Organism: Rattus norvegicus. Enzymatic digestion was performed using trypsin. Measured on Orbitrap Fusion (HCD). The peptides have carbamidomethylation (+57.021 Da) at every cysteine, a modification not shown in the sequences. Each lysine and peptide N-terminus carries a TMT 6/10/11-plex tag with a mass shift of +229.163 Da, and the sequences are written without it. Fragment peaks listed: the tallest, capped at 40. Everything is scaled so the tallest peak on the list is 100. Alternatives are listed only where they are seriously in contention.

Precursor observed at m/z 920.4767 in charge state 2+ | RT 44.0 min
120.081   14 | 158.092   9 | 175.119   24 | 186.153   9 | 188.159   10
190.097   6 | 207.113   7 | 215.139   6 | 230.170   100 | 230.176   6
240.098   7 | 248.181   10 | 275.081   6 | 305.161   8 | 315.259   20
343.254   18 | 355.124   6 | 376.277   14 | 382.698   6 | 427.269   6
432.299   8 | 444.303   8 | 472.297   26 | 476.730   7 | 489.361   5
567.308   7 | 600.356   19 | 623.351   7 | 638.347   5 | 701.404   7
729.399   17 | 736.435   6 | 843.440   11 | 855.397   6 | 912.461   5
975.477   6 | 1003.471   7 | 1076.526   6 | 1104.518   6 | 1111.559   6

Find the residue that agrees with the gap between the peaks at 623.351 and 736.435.
Subtraction gives 113.084, which matches the residue mass of leucine or isoleucine (L/I) (113.084).

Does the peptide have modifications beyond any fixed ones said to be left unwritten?
No, none.

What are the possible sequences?
LEQENCTLLTSFR
Estimated confidence: high, 99%
Could also be: none in contention

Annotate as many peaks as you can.
120.081,imm. F
158.092,y1-NH3
175.119,y1
215.139,internal TL
230.170,tag ion
275.081,internal NC
305.161,y2-NH3
315.259,a1
343.254,b1
444.303,a2
472.297,b2
600.356,b3
623.351,y5
701.404,a4
729.399,b4
736.435,y6
843.440,b5
975.477,a6
1003.471,b6
1076.526,a7
1104.518,b7
1111.559,y9

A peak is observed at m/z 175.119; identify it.
The ion y1 accounts for m/z 175.119: the last residue (R), charge 1+.